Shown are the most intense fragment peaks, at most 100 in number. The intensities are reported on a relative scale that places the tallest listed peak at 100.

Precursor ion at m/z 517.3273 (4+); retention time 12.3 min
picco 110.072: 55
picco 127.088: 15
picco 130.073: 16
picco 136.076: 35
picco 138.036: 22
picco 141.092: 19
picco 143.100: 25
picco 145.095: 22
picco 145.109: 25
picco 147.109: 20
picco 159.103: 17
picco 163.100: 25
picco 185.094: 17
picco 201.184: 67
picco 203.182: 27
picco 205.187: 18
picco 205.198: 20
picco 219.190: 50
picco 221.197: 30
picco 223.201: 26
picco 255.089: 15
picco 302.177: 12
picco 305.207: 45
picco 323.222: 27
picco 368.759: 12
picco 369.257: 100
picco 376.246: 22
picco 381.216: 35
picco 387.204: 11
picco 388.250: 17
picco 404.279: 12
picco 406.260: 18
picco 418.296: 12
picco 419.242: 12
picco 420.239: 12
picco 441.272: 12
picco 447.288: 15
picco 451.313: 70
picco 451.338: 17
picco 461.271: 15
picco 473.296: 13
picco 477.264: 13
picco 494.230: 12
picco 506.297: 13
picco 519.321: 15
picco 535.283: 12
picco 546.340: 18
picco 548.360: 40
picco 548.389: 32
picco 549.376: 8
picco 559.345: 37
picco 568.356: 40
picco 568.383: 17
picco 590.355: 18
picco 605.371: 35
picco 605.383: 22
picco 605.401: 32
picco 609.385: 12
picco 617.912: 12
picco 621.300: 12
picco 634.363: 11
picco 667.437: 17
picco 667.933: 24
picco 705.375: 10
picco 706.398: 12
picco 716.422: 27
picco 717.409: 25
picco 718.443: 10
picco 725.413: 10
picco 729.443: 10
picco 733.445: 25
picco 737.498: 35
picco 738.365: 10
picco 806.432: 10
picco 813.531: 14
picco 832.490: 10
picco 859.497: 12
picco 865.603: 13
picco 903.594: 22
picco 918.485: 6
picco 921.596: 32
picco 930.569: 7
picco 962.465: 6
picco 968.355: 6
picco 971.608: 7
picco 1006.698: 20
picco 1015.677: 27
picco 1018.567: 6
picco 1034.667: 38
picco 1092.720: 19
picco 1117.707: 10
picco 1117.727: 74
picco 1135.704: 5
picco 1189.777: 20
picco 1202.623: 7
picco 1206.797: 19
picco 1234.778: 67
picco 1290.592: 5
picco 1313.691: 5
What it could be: {"[iTRAQ8plex]-K[iTRAQ8plex]PSITVVQGPK[iTRAQ8plex]": "99%"}
Formula: C73[13C]21H164N23[15N]3O24 | Mass error: -10.9 ppm | Explained intensity: 34% | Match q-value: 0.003 | Observed mass: 2065.280 Da | Residues the ladder does not order: P2-S3
Peak annotations: 369.257 [b1²⁺], 1117.727 [b5-H2O], 451.313 [y1], 1234.778 [b6], 305.207 [cleaved tag], 548.360 [y2], 568.356 [b5²⁺], 1034.667 [b4], 737.498 [b1], 605.401 [y3], 921.596 [b3], 716.422 [y4-NH3], 733.445 [y4], 667.933 [b7²⁺ isotope], 903.594 [b3-H2O], 1206.797 [a6], 667.437 [b7²⁺], 617.912 [b6²⁺], 609.385 [b6-NH3²⁺], 1135.704 [b5]

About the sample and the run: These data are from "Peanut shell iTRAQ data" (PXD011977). Sample source (organism): Arachis hypogaea. Experimental condition: run type: fraction series; material: shell; extract: high-pH reversed-phase peptide fraction; itraq channels: mixed treatment conditions. Digested with trypsin. The instrument was TripleTOF 5600.